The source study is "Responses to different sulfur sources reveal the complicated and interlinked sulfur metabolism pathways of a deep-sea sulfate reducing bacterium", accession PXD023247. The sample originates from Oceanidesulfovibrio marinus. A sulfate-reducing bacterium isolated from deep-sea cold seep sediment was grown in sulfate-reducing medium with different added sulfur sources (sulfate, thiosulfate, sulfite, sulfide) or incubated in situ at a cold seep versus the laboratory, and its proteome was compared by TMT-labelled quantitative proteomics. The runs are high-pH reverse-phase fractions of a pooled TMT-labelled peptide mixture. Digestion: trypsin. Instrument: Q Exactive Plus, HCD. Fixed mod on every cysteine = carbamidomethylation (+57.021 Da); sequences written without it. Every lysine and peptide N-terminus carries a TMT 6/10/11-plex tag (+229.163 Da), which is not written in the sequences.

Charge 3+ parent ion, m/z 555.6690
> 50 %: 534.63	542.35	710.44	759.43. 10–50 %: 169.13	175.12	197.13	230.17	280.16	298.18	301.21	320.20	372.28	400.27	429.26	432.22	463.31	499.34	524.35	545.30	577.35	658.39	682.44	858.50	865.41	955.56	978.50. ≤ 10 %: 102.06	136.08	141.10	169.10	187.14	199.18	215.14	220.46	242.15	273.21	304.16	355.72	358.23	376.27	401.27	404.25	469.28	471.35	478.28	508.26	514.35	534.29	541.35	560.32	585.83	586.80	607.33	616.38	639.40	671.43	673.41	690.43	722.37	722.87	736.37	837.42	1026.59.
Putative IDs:
1) AGALPAPVTILQER 99%
Modifications: only the fixed ones | Precursor mass error: +1.7 ppm | Cleavages seen: 13 of 13 | Source protein: Protein translocase subunit SecD (secD, A0A6P1ZJF9) | Residues: 345-358 | Species: Oceanidesulfovibrio marinus
Assigned peaks: 102.06 is immonium E, 141.10 is internal PA-CO, 169.10 is internal PA, 169.13 is internal PV-CO, 175.12 is y1, 187.14 is internal TI-CO, 197.13 is internal PV, 215.14 is internal TI, 230.17 is tag ion, 242.15 is internal LQ, 273.21 is a1, 280.16 is internal PVT-H2O, 298.18 is internal PVT, 301.21 is b1, 304.16 is y2, 358.23 is b2, 401.27 is a3, 429.26 is b3, 432.22 is y3, 469.28 is y8-H2O++, 478.28 is y8++, 514.35 is a4, 542.35 is b4, 545.30 is y4, 639.40 is b5, 658.39 is y5, 682.44 is a6, 710.44 is b6, 759.43 is y6, 858.50 is y7, 955.56 is y8, 1026.59 is y9